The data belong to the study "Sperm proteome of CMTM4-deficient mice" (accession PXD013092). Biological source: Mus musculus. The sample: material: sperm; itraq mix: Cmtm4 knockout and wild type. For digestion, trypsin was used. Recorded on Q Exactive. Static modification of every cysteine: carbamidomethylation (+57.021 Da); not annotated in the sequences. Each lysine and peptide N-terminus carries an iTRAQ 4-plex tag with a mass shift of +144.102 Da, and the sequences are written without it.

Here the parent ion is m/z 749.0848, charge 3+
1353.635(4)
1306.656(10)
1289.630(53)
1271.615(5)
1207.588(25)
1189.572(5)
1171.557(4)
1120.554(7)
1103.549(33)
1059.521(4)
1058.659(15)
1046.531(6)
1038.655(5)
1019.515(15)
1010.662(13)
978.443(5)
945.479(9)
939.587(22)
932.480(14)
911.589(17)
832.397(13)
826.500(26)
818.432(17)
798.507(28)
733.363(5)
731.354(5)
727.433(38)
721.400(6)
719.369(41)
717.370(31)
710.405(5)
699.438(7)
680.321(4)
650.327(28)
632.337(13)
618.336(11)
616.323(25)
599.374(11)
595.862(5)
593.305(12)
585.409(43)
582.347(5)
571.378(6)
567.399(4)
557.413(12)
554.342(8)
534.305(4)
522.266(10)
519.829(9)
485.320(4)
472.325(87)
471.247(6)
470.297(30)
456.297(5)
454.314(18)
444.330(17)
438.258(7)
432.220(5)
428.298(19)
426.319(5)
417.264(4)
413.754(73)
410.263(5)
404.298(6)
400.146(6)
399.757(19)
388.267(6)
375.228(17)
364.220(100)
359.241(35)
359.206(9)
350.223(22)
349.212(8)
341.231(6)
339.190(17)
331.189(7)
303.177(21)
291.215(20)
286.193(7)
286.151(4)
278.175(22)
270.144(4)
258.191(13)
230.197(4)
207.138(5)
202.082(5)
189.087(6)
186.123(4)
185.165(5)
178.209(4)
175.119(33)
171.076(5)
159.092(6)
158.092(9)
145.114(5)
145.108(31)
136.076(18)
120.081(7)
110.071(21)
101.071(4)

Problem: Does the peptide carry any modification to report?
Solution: No modifications to list.

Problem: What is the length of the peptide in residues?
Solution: It contains 20 residues.

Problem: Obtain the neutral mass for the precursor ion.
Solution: By the relation M = (m/z − 1.00728) × 3, M is 2244.233 Da.

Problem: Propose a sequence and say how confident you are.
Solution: RQGIQVLVSTSNVSSLEGAR, very strong

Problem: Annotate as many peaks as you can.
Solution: 101.07 immonium Q, 145.11 intact tag, 158.09 y1-NH3, 171.08 internal ST-H2O, 175.12 y1, 189.09 internal ST, 202.08 internal SN, 286.15 y3-NH3, 303.18 y3, 364.22 b5++, 413.75 b6++, 432.22 y4, 470.30 b7++, 519.83 b8++, 554.34 b9-H2O++, 571.38 a4, 582.35 b4-NH3, 599.37 b4, 632.34 y6, 699.44 a5, 710.41 b5-NH3, 719.37 y7, 727.43 b5, 798.51 a6, 818.43 y8, 826.50 b6, 911.59 a7, 932.48 y9, 939.59 b7, 1010.66 a8, 1019.52 y10, 1038.66 b8, 1120.55 y11, 1189.57 y12-H2O, 1207.59 y12, 1289.63 y13-NH3, 1306.66 y13

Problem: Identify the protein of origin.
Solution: Fatty acid synthase (Fasn, P19096), residues 1927 to 1946.

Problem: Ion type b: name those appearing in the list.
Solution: b4, b5, b6, b7 and b8.

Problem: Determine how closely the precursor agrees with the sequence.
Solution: The computed m/z is 749.0842; the error is therefore +0.8 ppm.

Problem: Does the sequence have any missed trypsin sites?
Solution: Yes, 1; the enzyme did not cut after R1.